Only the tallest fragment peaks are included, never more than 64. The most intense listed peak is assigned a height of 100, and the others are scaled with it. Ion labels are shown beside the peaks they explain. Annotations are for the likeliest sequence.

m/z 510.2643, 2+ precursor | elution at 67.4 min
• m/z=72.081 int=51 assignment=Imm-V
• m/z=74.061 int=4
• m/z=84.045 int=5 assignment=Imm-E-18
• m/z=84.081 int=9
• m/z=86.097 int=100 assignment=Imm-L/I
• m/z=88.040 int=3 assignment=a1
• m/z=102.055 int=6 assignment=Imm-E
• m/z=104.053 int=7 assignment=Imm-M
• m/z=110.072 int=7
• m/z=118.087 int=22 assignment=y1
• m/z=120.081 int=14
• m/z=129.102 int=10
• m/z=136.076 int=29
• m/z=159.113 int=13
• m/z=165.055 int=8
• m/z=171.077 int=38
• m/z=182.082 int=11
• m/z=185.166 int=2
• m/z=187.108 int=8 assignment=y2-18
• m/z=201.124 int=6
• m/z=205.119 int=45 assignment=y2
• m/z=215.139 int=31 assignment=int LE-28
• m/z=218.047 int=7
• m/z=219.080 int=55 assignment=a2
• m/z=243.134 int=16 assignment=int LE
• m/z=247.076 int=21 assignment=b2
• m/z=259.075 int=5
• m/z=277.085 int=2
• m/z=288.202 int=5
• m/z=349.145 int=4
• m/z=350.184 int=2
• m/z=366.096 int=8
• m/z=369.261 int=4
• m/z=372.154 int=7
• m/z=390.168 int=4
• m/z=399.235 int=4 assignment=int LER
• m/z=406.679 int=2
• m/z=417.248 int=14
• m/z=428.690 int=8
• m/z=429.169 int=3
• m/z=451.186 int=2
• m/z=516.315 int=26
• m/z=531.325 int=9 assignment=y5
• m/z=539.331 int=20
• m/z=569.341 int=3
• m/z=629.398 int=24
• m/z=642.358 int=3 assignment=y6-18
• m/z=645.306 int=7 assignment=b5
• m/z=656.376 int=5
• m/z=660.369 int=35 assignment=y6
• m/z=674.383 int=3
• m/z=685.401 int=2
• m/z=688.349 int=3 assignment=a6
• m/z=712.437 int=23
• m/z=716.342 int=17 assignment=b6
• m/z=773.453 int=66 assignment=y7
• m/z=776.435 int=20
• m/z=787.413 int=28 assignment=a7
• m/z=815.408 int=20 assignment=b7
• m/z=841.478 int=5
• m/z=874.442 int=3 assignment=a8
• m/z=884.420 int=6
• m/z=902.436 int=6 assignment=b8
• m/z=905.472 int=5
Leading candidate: DMLERAVSV
Posterior probability: 99%
Competing matches: nothing close
Elemental formula: C42H74N12O15S
Calculated monoisotopic mass: 1018.5117 Da
Mass error: +2.3 ppm
Cleavages seen: 7 of 8
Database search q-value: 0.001
Protein's organism: Homo sapiens

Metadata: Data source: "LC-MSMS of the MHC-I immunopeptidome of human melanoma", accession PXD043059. The sample was obtained from Homo sapiens. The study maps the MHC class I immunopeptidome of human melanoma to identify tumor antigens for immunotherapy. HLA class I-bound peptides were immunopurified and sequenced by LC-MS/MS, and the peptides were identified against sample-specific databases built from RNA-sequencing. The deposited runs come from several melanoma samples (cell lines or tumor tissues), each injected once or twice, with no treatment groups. Enzyme field: none; sample not digested. What were the spectra measured on? orbitrap.